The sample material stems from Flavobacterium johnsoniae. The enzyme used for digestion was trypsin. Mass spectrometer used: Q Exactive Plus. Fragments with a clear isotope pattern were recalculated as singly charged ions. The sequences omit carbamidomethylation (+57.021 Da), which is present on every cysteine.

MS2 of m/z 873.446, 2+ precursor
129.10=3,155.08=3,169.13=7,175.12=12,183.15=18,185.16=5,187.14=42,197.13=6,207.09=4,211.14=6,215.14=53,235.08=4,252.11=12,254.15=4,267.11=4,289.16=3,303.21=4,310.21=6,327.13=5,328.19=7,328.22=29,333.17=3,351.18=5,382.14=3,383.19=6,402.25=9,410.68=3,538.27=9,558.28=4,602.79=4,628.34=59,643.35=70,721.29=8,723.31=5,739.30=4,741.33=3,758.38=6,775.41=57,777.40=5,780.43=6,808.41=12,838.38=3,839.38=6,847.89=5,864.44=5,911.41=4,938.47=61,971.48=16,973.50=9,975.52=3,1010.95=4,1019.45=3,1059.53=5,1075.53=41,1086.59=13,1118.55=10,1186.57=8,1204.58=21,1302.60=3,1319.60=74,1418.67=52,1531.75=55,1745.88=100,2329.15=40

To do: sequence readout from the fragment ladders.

The precursor, m/z 873.446 with charge state 2+, has neutral mass 1744.877 Da.

From the C-terminus, the y series, with water plus one proton (19.018) as its origin:
y1 175.12: +156.10 = R
y2 289.16: +114.04 = N
y3 402.25: +113.09 = L/I
y5 628.34: +226.09 = perhaps E + P (order unknown)
y6 775.41: +147.07 = F
y7 938.47: +163.06 = Y
y8 1075.53: +137.06 = H
y9 1204.58: +129.05 = E
y10 1319.60: +115.02 = D
y11 1418.67: +99.07 = V
y12 1531.75: +113.08 = L/I
The last y ion falls 214.13 short of MH+, which corresponds to perhaps L/I + T (order unknown)

In the b series, reading runs from the N-terminus and begins at a proton (1.007):
b2 215.14: +214.13 = perhaps L/I + T (order unknown)
b3 328.22: +113.08 = L/I
b ion 808.41: +480.19 = a gap that this step does not resolve
b ion 971.48: +163.07 = Y
b ion 1118.55: +147.07 = F

Result: [214.13]LVDEHYF[226.09]LNR, incomplete where a mass is shown. Each L may be isoleucine.

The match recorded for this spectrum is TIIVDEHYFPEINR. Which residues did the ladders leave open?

214.13 Da is TI, whose residues add up to 214.132.
226.09 Da is PE, whose residues add up to 226.095.
Its calculated mass is 1744.878 Da, and the precursor gives 1744.877.

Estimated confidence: confident, 99%
Marked peaks: 175.12 [y1]; 187.14 [a2]; 197.13 [b2-18]; 215.14 [b2]; 267.11 [internal-EH]; 289.16 [y2]; 310.21 [b3-18]; 328.19 [internal-IVD]; 328.22 [b3]; 382.14 [internal-DEH]; 402.25 [y3]; 538.27 [y8^2+]; 602.79 [y9^2+]; 628.34 [y5]; 758.38 [y6-17]; 775.41 [y6]; 780.43 [a7]; 808.41 [b7]; 864.44 [prec-18^2+]; 938.47 [y7]; 971.48 [b8]; 1075.53 [y8]; 1118.55 [b9]; 1186.57 [y9-18]; 1204.58 [y9]; 1319.60 [y10]; 1418.67 [y11]; 1531.75 [y12]; 1745.88 [prec]